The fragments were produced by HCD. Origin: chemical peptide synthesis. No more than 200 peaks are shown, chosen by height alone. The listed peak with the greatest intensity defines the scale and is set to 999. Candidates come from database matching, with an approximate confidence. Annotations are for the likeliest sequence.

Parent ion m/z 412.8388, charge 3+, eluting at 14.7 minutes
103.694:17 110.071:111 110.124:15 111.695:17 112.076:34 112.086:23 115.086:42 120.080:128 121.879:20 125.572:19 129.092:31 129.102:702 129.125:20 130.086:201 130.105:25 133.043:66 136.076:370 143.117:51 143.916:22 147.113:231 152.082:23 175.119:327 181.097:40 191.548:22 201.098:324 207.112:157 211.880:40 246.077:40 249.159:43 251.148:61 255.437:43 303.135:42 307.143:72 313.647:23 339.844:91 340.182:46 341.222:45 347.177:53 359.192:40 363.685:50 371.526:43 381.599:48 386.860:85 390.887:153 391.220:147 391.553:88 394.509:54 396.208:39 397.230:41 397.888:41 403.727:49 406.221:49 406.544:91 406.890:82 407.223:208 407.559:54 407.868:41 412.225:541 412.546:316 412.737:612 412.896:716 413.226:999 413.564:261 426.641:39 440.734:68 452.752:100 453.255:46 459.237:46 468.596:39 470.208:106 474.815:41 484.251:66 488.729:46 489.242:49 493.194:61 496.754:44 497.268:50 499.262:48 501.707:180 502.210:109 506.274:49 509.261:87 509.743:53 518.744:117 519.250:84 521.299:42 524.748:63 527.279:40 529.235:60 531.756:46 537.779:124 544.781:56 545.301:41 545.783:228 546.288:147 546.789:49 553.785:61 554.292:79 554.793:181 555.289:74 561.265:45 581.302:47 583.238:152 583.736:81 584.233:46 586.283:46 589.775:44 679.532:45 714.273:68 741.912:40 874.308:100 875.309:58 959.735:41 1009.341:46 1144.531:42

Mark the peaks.
147.113 is y1 +K, 307.143 is y2 +C[Carbamidomethyl], 470.208 is y3 +Y, 714.273 is y5 +DE, 874.308 is y6 +C[Carbamidomethyl], 501.707 is y7++ +K, 583.238 is y8++ +Y, 129.102 is y1-H2O, 130.086 is y1-NH3, 493.194 is y7-NH3++, 207.112 is a2, 133.043 is imm. C(cam), 136.076 is imm. Y, 130.105 is y1-H2O iso1, 502.210 is y7++ iso1, 583.736 is y8++ iso1, 584.233 is y8++ iso2, 875.309 is y6 iso1

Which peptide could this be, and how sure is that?
AYKC[Carbamidomethyl]DEYC[Carbamidomethyl]K
Confidence: very strong